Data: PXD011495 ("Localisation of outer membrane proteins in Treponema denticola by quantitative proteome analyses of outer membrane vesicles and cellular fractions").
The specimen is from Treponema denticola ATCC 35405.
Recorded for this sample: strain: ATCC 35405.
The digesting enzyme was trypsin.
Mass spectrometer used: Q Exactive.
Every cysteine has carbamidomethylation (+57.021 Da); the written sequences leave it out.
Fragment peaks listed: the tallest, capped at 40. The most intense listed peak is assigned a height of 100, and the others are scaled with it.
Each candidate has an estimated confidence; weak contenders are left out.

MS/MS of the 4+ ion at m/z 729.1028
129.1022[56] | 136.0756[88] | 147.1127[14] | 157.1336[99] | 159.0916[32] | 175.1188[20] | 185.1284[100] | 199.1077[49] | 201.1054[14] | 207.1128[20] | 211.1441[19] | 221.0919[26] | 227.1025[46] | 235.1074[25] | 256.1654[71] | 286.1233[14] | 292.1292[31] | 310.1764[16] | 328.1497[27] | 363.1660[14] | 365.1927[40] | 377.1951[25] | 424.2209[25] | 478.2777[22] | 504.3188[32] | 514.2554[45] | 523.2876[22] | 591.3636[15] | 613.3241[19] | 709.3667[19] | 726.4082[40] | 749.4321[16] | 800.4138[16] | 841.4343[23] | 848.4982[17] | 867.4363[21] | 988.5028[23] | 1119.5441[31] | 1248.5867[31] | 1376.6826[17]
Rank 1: ALAAYGVPETAYSNEKEMFDLVHAMR
Match probability: 0.90
PTMs: none | Precursor error: -0.6 ppm | Intensity explained: 68% | Bond coverage: 12 of 25 | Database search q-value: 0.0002 | From protein: Fructose-bisphosphate aldolase class 1 (fda, Q73QV3) | Protein's organism: Treponema denticola
Explained peaks: {"Imm-Y": 136.0756, "a2": 157.1336, "y1": 175.1188, "b2": 185.1284, "internal PE-28": 199.1077, "internal AY-28": 207.1128, "internal YG": 221.0919, "internal PE": 227.1025, "internal AY": 235.1074, "b3": 256.1654, "internal AYG": 292.1292, "internal PET": 328.1497, "internal AAYG": 363.1660, "y3": 377.1951, "y4": 514.2554, "y5": 613.3241, "y6": 726.4082, "y7": 841.4343, "y8": 988.5028, "y9": 1119.5441, "y10": 1248.5867, "y11": 1376.6826}
Likely co-fragmented peptide: LNHLLSAVPTGDKSTLPMGISAWVNYK (4+), giving y1 147.1127, y2 310.1764, b3 365.1927, y3 424.2209, b4 478.2777, y4 523.2876, b5 591.3636, y5 709.3667, b7 749.4321, b8 848.4982, y7 867.4363